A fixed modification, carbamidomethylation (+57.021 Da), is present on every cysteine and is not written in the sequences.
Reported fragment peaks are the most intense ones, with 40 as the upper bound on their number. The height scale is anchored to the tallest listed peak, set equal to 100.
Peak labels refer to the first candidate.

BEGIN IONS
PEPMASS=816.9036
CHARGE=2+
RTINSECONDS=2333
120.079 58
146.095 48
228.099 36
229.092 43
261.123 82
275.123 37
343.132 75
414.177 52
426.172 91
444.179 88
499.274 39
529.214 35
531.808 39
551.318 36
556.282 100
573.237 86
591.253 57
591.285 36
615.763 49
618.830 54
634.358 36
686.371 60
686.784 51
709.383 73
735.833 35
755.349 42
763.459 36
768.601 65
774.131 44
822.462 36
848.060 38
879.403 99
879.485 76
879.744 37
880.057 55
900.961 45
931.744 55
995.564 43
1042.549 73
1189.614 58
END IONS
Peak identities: b4-H2O (426.172), b4 (444.179), b5-H2O (573.237), y9 (879.485), b3 (343.132), y10 (1042.549), y7 (709.383), y11 (1189.614), immonium F (120.079), b5 (591.253), b2 (229.092), y5 (551.318), y8 (822.462)
Putative peptide: [+43.0058]-ANNTFYGLSAGVFTK
Confidence in the match: high, 90%
Runners-up: none
Modified residues: carbamylation on the N-terminus
Formula: C74H109N19O23
Theoretical neutral mass: 1631.7944 Da
Error: -1.1 ppm
Explained intensity: 39%
From protein: Aldehyde dehydrogenase 1A1 (ALDH1A1, P00352)
Position in protein: 421-435
Species: Homo sapiens
Residues the ladder does not order: A1-N2, S9-A10, G11-K15

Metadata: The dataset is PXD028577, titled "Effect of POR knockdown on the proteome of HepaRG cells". Sample from Homo sapiens. Proteins were cut into peptides with trypsin. For these measurements the instrument was 6550 iFunnel Q-TOF LC/MS.